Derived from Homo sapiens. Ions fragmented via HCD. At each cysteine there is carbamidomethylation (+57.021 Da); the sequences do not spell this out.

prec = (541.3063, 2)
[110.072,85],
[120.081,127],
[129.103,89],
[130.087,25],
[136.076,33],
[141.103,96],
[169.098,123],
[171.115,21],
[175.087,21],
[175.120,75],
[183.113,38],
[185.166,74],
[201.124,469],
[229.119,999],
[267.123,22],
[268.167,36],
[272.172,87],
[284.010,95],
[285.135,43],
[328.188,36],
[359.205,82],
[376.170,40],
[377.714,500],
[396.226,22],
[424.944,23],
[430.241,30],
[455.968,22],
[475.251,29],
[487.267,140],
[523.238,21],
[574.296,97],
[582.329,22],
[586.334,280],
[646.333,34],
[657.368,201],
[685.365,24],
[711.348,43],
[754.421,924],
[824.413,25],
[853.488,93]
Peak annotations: 141.103 (int(PA-CO)), 169.098 (int(PA)), 171.115 (int(AV)), 175.120 (y1), 201.124 (a2), 229.119 (b2), 268.167 (int(VPA)), 272.172 (y2), 328.188 (b3), 359.205 (y3), 377.714 (y7²⁺), 396.226 (int(PAVQ)), 487.267 (y4), 586.334 (y5), 657.368 (y6), 754.421 (y7), 853.488 (y8)
Interpretation: VEVPAVQSPR (99%)
PTMs: none | Formula: C47H80N14O15 | Backbone bonds with an ion: 8 of 9 | Organism: Homo sapiens